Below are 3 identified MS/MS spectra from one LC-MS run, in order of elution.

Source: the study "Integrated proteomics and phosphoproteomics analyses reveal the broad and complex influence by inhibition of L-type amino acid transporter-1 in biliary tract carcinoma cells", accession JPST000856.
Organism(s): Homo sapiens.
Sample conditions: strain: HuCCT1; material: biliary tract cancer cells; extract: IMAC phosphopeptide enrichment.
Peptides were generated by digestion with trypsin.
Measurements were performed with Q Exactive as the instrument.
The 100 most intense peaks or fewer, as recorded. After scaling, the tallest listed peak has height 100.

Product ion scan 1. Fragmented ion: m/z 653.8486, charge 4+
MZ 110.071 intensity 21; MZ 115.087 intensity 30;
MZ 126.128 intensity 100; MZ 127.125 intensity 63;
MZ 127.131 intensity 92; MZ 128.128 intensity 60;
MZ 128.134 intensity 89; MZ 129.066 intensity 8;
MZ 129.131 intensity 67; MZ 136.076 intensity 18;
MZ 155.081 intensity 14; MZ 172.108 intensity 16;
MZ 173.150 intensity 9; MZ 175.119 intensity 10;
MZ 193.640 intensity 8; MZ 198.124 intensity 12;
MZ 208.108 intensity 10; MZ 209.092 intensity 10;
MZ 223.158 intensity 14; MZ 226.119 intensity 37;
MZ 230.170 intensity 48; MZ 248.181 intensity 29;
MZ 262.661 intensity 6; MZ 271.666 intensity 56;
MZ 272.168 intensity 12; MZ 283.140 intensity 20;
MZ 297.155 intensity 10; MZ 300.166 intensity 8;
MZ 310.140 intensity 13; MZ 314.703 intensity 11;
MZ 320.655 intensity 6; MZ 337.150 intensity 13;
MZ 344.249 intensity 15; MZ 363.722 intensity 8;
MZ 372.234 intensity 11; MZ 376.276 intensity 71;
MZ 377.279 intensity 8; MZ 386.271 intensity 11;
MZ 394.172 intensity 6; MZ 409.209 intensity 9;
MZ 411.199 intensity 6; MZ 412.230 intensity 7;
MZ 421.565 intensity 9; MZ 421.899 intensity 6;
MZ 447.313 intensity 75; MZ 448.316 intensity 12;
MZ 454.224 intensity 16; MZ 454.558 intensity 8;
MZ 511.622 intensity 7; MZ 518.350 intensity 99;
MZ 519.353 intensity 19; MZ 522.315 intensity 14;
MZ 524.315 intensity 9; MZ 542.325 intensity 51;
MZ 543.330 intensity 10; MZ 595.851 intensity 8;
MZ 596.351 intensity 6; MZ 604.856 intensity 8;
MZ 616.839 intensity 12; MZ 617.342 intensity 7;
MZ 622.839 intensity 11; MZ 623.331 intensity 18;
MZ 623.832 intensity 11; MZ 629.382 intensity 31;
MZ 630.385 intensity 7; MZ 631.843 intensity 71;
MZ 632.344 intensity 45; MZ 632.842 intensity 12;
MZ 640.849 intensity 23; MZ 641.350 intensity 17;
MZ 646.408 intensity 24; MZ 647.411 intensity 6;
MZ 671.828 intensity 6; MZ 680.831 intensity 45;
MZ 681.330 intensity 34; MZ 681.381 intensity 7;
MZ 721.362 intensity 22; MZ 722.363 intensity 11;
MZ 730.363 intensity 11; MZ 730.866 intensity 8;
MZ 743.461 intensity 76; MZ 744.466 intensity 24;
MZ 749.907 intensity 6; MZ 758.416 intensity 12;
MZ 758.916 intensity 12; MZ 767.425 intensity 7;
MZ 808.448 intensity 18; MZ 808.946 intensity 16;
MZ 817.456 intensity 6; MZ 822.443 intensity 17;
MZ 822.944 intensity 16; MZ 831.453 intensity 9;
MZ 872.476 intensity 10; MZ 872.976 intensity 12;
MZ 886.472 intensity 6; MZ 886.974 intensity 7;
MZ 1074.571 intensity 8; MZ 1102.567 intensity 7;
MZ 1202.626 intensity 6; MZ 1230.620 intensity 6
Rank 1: [TMT6plex]-RSS[Phospho]PSARPPDVPGQQPQAAK[TMT6plex] 90%; [TMT6plex]-RS[Phospho]SPSARPPDVPGQQPQAAK[TMT6plex] 10%
Ion assignments, assuming the first: tag reporter at 126.128, tag reporter at 127.125, tag reporter at 127.131, tag reporter at 128.128, tag reporter at 128.134, tag reporter at 129.131, PG internal at 155.081, b1++ at 193.640, QP-CO internal at 198.124, QP internal at 226.119, whole tag at 230.170, b3-H3PO4++ at 271.666, b3-H3PO4++ iso1 at 272.168, PGQ internal at 283.140, PQA internal at 297.155, PPD internal at 310.140, b3++ at 320.655, y5-NH3++ at 363.722, y5++ at 372.234, y1 at 376.276, y1 iso1 at 377.279, b1 at 386.271, PPDV internal at 409.209, PGQQ internal at 411.199, PSAR internal at 412.230, y2 at 447.313, y2 iso1 at 448.316, b10+++ at 454.224, b10+++ iso1 at 454.558, y3 at 518.350, y3 iso1 at 519.353, b3-H3PO4 at 542.325, b3-H3PO4 iso1 at 543.330, y4-NH3 at 629.382, y4-NH3 iso1 at 630.385, b10-H3PO4++ at 631.843, b10-H3PO4++ iso1 at 632.344, b10-H3PO4++ iso2 at 632.842, y4 at 646.408, y4 iso1 at 647.411, b10-H2O++ at 671.828, b10++ at 680.831, b10++ iso1 at 681.330, b11-H3PO4++ at 681.381, b11-H2O++ at 721.362, b11++ at 730.363, b11++ iso1 at 730.866, y5 at 743.461, y5 iso1 at 744.466, b13-H3PO4++ at 758.416, b13-H3PO4++ iso1 at 758.916, b14-H3PO4++ at 822.443, b14-H3PO4++ iso1 at 822.944, b15-H3PO4++ at 886.472, b15-H3PO4++ iso1 at 886.974

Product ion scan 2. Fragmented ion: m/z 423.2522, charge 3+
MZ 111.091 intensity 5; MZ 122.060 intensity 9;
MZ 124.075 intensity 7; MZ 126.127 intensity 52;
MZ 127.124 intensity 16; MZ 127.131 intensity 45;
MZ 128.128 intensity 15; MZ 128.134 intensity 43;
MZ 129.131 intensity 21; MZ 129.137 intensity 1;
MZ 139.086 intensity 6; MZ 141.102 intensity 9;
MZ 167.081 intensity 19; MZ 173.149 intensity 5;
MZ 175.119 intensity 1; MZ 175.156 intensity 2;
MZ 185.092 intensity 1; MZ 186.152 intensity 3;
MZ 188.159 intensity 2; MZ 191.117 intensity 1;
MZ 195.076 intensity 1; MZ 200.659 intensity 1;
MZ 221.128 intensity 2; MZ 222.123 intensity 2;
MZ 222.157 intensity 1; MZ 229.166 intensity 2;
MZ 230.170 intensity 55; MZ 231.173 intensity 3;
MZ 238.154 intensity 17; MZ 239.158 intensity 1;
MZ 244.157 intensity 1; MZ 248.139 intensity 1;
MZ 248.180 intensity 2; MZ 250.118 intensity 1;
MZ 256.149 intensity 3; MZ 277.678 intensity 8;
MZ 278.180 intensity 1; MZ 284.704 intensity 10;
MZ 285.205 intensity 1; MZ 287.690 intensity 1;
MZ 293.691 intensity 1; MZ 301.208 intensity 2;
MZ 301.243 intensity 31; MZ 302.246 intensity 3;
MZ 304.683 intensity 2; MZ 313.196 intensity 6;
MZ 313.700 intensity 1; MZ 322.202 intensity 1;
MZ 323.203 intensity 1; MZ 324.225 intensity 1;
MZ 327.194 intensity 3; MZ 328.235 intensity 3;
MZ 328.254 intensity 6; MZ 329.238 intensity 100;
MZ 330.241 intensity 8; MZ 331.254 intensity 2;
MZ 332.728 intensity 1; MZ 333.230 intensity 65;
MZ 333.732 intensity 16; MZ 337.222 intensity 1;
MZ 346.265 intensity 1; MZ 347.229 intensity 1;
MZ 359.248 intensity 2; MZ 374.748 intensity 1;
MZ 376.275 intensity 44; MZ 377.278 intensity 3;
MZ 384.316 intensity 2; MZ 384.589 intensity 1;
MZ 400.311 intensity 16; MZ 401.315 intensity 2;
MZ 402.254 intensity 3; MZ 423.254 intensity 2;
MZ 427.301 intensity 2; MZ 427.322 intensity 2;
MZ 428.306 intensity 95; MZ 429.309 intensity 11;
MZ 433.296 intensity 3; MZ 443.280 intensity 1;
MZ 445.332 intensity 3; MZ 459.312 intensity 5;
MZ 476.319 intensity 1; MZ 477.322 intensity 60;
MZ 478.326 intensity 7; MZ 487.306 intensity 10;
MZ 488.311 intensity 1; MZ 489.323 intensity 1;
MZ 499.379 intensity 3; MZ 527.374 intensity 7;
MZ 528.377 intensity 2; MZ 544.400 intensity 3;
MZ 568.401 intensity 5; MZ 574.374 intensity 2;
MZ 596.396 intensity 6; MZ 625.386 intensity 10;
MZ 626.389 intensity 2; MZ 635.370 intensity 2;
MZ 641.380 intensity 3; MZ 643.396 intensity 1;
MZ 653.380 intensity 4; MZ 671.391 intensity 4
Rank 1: [TMT6plex]-VVVS[Phospho]PTK[TMT6plex] 99%
Ion assignments: tag reporter at 126.127, tag reporter at 127.124, tag reporter at 127.131, tag reporter at 128.128, tag reporter at 128.134, tag reporter at 129.131, tag reporter at 129.137, whole tag at 230.170, whole tag iso1 at 231.173, y3++ at 287.690, a1 at 301.243, a1 iso1 at 302.246, y4-H3PO4++ at 322.202, b1 at 329.238, b1 iso1 at 330.241, y1-NH3 at 359.248, y1 at 376.275, y1 iso1 at 377.278, a2 at 400.311, a2 iso1 at 401.315, prec+++ at 423.254, b2 at 428.306, b2 iso1 at 429.309, y2-H2O at 459.312, y2 at 477.322, y2 iso1 at 478.326, a3 at 499.379, b3 at 527.374, b3 iso1 at 528.377, y3 at 574.374, b4-H3PO4 at 596.396, y4-H3PO4 at 643.396

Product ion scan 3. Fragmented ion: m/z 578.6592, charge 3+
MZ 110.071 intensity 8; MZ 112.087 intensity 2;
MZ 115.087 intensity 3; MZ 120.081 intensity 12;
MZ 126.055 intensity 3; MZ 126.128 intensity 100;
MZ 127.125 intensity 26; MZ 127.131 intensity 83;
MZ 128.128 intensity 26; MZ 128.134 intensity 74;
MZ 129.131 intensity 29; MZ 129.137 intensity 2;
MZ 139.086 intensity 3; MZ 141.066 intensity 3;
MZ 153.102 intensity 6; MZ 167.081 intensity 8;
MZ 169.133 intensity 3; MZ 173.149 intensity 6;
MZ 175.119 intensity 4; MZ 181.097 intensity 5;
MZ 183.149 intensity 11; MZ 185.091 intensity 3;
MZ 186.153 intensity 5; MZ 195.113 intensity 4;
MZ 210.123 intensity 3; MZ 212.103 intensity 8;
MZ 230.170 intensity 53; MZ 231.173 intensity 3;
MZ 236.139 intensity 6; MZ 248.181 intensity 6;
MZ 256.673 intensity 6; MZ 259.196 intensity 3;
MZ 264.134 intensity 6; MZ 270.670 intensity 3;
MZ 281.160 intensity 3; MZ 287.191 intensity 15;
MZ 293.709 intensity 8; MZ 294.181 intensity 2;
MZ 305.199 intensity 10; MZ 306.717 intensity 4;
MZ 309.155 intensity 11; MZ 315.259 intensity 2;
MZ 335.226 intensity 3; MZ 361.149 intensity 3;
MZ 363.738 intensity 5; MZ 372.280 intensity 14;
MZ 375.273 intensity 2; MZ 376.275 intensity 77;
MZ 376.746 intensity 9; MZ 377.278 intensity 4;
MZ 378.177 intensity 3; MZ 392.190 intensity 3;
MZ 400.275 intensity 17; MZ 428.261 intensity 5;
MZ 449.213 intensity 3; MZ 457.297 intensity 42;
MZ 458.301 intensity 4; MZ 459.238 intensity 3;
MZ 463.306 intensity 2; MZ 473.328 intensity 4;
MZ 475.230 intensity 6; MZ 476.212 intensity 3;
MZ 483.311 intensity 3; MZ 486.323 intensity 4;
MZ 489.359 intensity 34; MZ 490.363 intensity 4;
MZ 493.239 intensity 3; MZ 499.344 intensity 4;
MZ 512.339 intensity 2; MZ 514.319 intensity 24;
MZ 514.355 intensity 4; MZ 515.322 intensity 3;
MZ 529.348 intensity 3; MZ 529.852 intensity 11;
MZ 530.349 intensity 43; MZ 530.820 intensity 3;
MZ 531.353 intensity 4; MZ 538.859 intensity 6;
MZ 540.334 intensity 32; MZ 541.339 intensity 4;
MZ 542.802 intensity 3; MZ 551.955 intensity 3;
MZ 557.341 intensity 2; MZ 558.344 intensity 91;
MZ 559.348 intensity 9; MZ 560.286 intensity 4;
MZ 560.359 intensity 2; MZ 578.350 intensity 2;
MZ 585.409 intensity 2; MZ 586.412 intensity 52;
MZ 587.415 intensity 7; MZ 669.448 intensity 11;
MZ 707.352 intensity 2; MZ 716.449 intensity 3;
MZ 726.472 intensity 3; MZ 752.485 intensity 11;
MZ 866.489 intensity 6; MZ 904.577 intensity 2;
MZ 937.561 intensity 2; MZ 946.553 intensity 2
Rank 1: [TMT6plex]-GIGTPPNTT[Phospho]PIK[TMT6plex] 95%
Ion assignments: tag reporter at 126.128, tag reporter at 127.125, tag reporter at 127.131, tag reporter at 128.128, tag reporter at 128.134, tag reporter at 129.131, tag reporter at 129.137, PP internal at 195.113, PN internal at 212.103, whole tag at 230.170, whole tag iso1 at 231.173, a1 at 259.196, b1 at 287.191, y3++ at 293.709, PPN internal at 309.155, y4-H3PO4++ at 335.226, a2 at 372.280, y1 at 376.275, y1 iso1 at 377.278, b2 at 400.275, b3 at 457.297, b3 iso1 at 458.301, y2 at 489.359, y2 iso1 at 490.363, a4 at 530.349, a4 iso1 at 531.353, b4-H2O at 540.334, b4-H2O iso1 at 541.339, b4 at 558.344, b4 iso1 at 559.348, y3 at 586.412, y3 iso1 at 587.415, y4-H3PO4 at 669.448, b7 at 866.489